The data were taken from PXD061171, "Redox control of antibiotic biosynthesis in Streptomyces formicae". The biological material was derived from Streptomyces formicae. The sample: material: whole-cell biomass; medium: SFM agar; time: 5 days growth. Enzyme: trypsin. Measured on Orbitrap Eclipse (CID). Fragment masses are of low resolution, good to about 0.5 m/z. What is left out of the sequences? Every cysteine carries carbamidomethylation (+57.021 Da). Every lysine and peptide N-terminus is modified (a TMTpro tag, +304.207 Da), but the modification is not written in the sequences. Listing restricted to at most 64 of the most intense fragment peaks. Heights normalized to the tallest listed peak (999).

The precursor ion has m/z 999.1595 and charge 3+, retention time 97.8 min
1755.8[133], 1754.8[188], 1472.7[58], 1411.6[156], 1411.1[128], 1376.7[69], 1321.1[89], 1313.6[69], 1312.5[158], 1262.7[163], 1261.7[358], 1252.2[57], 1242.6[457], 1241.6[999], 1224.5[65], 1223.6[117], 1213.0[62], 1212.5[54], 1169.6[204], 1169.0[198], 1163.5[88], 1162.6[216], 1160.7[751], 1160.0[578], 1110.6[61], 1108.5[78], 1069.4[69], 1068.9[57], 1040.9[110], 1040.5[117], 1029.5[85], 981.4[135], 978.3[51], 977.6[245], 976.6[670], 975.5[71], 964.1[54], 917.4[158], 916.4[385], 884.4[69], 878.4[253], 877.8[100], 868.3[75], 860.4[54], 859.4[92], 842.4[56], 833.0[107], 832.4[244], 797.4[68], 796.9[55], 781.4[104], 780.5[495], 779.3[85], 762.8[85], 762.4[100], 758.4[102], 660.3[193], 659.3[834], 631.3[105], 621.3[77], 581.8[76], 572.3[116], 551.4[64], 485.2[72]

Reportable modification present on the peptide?
Yes, specifically oxidation on M11.

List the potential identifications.
- FVTGAPVWVDM[+15.9949]CAPDLGTVSSFYR (confidence 99%)

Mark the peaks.
y11 1241.6, y5 659.3, b7 976.6, b19-H2O 2+ 1160.0, b5 780.5, y11 isotope 1242.6, y8 916.4, b9 1261.7, b13 2+ 878.4, b7 isotope 977.6, b8 1162.6, b19 2+ 1169.6, y5 isotope 660.3, b13 1754.8, b9 isotope 1262.7, y12 1312.5, b23 2+ 1411.6, b13 isotope 1755.8, y11-H2O or y22 2+ 1223.6, b16 2+ 1040.5, y4 572.3, b5 isotope 781.4, y6 758.4, b5-H2O or b11 2+ 762.4, y7 859.4, b22-H2O 2+ or b22-NH3 2+ 1321.1, b8 isotope 1163.5, y9 1029.5, y19 2+ 1108.5, y11 2+ 621.3, b8 2+ 581.8, y15 2+ 868.3, y3 485.2, b10 1376.7, y12 isotope 1313.6, b2 551.4, b18-H2O 2+ 1110.6, y13 1472.7, b17 2+ 1068.9, y7 isotope 860.4, b20 2+ 1212.5

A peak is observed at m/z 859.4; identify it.
The identity of the m/z 859.4 peak is y7: the last 7 residues (TVSSFYR), charge 1+.

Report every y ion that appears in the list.
y3, y4, y5, y6, y7, y8, y9, y11, y12, y13, y15 and y19.

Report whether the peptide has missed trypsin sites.
Missed cleavages: none.